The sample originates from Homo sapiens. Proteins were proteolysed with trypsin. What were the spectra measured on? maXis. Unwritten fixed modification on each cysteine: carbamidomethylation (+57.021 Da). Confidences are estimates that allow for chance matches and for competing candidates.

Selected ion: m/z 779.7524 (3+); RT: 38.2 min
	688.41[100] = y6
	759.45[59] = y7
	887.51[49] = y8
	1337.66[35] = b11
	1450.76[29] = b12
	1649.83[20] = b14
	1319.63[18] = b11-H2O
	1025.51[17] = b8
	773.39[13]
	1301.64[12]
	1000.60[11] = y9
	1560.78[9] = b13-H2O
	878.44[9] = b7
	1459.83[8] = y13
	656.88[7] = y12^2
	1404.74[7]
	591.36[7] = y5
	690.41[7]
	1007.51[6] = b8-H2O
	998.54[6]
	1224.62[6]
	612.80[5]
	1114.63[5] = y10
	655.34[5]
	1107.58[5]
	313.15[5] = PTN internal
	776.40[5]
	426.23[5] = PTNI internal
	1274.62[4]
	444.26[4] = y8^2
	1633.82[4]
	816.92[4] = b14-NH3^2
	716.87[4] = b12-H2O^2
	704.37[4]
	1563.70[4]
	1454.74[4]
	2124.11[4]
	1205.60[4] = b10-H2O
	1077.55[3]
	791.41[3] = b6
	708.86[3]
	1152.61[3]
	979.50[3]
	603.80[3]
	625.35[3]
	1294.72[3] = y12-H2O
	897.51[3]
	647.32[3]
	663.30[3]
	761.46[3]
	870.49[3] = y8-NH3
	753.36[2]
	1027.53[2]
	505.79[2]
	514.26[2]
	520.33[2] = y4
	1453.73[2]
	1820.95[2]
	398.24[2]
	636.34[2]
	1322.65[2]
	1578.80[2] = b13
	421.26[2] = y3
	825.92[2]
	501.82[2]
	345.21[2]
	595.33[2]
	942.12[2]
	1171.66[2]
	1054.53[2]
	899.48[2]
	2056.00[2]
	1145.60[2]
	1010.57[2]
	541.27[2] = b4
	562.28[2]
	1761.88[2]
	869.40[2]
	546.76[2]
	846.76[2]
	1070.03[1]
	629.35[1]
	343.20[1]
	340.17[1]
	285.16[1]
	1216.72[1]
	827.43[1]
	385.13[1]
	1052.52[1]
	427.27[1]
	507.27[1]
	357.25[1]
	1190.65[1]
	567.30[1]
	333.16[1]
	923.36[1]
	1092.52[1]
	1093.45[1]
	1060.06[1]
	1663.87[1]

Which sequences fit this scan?
ITYYHLSFPTNIQAPAVVFR [0.99]